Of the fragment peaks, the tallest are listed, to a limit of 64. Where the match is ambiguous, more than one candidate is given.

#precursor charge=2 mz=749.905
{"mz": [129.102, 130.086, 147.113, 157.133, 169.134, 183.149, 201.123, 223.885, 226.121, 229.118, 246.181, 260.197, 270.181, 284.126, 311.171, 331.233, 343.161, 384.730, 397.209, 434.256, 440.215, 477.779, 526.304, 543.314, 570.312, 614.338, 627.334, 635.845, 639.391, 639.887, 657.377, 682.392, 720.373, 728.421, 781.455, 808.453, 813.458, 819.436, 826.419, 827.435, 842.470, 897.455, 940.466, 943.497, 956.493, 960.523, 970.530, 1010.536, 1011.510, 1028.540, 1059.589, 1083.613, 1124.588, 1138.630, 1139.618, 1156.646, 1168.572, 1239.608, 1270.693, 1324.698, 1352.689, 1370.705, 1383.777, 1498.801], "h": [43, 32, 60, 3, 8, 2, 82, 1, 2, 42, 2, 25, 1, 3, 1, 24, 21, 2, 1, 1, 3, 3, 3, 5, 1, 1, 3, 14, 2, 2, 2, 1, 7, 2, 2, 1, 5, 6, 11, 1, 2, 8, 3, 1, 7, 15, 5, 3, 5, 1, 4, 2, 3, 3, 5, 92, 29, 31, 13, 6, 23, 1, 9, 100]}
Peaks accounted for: 147.113: y1 +K | 260.197: y2 +L | 331.233: y3 +A | 543.314: y5 +PD | 813.458: y7 +RN | 960.523: y8 +F | 1059.589: y9 +V | 1156.646: y10 +P | 1270.693: y11 +N | 635.845: y11 2+ | 1383.777: y12 +I | 229.118: b2 +DI | 343.161: b3 +N | 440.215: b4 +P | 956.493: b8 | 1168.572: b10 +PD | 1239.608: b11 +A | 1352.689: b12 +L | 129.102: y1-H2O | 130.086: y1-NH3 | 943.497: y8-NH3 | 1138.630: y10-H2O | 1139.618: y10-NH3 | 570.312: y10-NH3 2+ | 627.334: y11-NH3 2+ | 201.123: a2 | 1324.698: a12 | 1498.801: p | 284.126: internal-PDA | 311.171: internal-NPV | 397.209: internal-PDAL | 614.338: internal-PVFRN
What it could be:
* DINPVFRNPDALK (prob. 99%)
PTMs: none
Molecular formula: C67H107N19O20
Monoisotopic mass: 1497.7940 Da
Source protein: Adenine phosphoribosyltransferase (apt, A0A060HL96)
Taxon: Nitrososphaera viennensis

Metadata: This one is from Nitrososphaera viennensis EN76. Sample conditions: strain: EN76; material: cells; treatment: copper limitation (TETA chelator); time: 13 days; extract: TRIzol protein extract. Peptides were produced with trypsin as the protease. Spectra from Q Exactive Plus. The peak lists were processed by MaxQuant, which moves fragments of known charge to their 1+ m/z.